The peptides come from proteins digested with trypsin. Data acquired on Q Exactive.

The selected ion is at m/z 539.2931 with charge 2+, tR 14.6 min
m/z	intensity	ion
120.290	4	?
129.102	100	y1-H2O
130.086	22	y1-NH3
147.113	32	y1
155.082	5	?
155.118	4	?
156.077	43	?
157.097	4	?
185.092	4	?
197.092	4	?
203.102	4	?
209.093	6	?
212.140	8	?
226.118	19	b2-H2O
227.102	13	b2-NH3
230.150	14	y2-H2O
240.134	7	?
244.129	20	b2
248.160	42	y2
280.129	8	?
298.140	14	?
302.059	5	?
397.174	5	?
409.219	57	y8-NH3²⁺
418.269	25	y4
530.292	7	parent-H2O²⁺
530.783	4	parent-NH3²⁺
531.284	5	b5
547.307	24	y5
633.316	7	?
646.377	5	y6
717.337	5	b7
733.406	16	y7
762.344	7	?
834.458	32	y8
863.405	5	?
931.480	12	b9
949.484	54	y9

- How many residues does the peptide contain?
  It contains 10 residues.

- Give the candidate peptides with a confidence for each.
  KDTSVEGLTK
Probability: 99%
Alternative assignments: none

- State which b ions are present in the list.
  b2, b5, b7 and b9.

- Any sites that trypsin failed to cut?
  Yes, 1: after K1.

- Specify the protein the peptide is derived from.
  Dihydrolipoyl dehydrogenase (AFUA_2G02100, Q4WIE8, Aspergillus fumigatus), residues 133 to 142.